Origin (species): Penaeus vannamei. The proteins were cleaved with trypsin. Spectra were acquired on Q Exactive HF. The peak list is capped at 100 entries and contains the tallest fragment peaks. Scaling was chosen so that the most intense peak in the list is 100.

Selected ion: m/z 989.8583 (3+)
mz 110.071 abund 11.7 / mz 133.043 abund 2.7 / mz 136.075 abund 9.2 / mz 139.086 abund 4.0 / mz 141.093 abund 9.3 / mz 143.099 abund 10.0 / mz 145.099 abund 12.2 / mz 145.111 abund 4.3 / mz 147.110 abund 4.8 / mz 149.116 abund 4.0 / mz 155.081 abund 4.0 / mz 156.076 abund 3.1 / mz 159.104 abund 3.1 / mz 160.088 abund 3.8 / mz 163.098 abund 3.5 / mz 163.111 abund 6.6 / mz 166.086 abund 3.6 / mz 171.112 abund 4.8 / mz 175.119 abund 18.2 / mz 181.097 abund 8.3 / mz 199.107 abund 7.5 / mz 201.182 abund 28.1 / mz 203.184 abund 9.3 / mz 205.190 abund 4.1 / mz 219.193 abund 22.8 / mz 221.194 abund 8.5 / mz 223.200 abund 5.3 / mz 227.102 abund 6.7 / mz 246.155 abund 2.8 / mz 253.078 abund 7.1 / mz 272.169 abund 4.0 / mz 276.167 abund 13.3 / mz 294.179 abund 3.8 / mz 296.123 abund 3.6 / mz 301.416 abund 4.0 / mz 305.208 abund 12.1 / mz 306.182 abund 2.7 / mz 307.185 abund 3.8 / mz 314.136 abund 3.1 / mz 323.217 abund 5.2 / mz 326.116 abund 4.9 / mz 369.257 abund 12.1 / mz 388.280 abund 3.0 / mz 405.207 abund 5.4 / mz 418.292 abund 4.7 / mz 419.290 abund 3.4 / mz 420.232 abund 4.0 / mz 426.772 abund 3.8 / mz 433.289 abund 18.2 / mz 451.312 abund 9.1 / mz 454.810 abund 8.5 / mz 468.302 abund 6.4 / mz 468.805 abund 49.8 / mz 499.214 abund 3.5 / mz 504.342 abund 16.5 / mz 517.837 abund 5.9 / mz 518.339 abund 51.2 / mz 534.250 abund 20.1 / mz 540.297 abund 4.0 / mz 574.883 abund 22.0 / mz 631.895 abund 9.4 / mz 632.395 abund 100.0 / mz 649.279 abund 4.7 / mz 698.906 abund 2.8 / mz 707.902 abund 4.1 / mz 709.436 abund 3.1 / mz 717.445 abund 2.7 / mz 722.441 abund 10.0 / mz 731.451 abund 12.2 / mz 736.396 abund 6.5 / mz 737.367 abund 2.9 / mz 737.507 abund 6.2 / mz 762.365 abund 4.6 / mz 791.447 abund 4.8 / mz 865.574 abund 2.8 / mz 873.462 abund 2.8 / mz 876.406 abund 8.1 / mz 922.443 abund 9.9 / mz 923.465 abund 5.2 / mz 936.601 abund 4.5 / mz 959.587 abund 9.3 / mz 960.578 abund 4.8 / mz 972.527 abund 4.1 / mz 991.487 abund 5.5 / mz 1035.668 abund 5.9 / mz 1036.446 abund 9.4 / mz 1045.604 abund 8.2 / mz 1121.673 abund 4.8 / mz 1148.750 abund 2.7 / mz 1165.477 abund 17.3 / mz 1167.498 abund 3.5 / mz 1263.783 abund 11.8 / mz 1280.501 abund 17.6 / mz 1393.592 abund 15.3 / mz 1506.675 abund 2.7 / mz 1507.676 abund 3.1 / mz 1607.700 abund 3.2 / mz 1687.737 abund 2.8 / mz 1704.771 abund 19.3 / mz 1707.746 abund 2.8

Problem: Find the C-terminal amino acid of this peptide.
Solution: R = arginine.

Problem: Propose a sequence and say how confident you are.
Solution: [iTRAQ8plex]-K[iTRAQ8plex]QAVIDPTILDEC[Carbamidomethyl]NLDEETR
Confidence in the match: firm
Runners-up: none in contention

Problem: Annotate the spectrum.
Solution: 133.043: imm. C(cam), 171.112: int(AV), 175.119: y1+, 181.097: int(PT-H2O), 199.107: int(PT), 276.167: y2+, 296.123: int(DPT-H2O), 314.136: int(DPT), 369.257: b1++, 405.207: y3+, 433.289: b2++, 468.805: b3++, 518.339: b4++, 534.250: y4+, 574.883: b5++, 632.395: b6++, 649.279: y5+, 722.441: b8-H2O++, 731.451: b8++, 737.507: b1+, 762.365: y6+, 865.574: b2+, 876.406: y7+, 936.601: b3+, 1035.668: b4+, 1036.446: y8+, 1148.750: b5+, 1165.477: y9+, 1263.783: b6+, 1280.501: y10+, 1393.592: y11+, 1506.675: y12+, 1507.676: y12+ 13C, 1607.700: y13+, 1687.737: y14-NH3+, 1704.771: y14+